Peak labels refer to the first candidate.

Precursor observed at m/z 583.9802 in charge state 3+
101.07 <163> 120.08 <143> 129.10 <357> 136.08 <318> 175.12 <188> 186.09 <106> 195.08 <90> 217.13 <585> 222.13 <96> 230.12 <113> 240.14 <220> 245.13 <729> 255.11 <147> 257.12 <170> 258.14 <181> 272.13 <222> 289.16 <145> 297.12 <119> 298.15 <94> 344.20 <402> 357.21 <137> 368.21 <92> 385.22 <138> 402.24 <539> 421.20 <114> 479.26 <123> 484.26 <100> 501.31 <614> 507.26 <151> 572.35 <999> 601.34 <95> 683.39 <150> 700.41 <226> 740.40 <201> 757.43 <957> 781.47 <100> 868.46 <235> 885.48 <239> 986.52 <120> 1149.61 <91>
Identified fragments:
| m/z | ion |
|---|---|
| 175.12 | y_1 |
| 289.16 | y_2 |
| 402.24 | y_3 |
| 501.31 | y_4 |
| 572.35 | y_5 |
| 700.41 | y_6 |
| 757.43 | y_7 |
| 885.48 | y_8 |
| 986.52 | y_9 |
| 1149.61 | y_10 |
| 258.14 | b_2 |
| 601.34 | b_5 |
| 272.13 | y_2-NH3 |
| 385.22 | y_3-NH3 |
| 683.39 | y_6-NH3 |
| 740.40 | y_7-NH3 |
| 868.46 | y_8-NH3 |
| 240.14 | b_2-H2O |
| 484.26 | b_4-H2O |
| 217.13 | PF-CO internal |
| 245.13 | PF internal |
| 257.12 | GQA internal |
| 507.26 | PFVY internal |
| 120.08 | immonium F |
| 136.08 | immonium Y |
Proposed peptide: EKPFVYTQGQAVLNR (confidence 99%)
Formula: C79H124N22O23; Theoretical neutral mass: 1748.9210 Da; Precursor error: -1.3 ppm; Share of listed intensity explained: 78%; Backbone bonds with an ion: 11 of 14; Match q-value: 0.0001; Taxon: Oryctolagus cuniculus; Residues the ladder does not order: E1-K2, P3-V5

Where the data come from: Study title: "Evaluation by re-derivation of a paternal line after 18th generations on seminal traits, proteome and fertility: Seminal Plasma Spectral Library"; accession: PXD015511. The material is from Oryctolagus cuniculus. Sample details: strain: paternal line R; material: seminal plasma; extract: 1D SDS-PAGE gel slices, in-gel trypsin digest. Cleaved with trypsin. Acquired on TripleTOF 5600.